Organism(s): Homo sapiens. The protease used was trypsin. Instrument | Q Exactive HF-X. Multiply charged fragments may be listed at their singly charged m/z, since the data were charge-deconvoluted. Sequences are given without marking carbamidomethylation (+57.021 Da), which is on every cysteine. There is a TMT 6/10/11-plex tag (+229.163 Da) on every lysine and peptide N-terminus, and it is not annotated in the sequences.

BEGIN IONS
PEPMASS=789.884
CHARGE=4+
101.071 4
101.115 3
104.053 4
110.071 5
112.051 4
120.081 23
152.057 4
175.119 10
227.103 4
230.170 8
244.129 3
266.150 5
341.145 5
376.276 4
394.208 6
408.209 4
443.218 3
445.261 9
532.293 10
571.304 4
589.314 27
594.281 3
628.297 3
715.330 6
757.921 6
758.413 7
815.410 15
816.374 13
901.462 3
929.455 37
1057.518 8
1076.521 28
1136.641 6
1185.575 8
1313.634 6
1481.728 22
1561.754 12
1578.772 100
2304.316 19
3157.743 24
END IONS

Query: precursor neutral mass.
3155.507 Da, which is the difference m/z − 1.00728 multiplied by 4.

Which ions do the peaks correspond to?
175.119	y1 +R
443.218	y3 +MH
628.297	y5 +GQ
715.330	y6 +S
816.374	y7 +T
1057.518	y9 +QI
1185.575	y10 +Q
1313.634	y11 +Q
1481.728	y13 +PA
445.261	b3 +SGA
532.293	b4 +S
589.314	b5 +G
815.410	b7 +PE
929.455	b8 +N
1076.521	b9 +F
1561.754	y14-NH3
571.304	b5-H2O
901.462	a8
227.103	internal PE
244.129	internal VGS
266.150	internal PPA
341.145	internal PEN
394.208	internal PPAQ
101.071	Q immonium
104.053	M immonium
110.071	H immonium
120.081	F immonium
230.170	whole tag

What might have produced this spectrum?
SGASGPENFQVGSMPPAQQQITSGQMHR (99%)

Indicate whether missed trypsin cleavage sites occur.
Zero.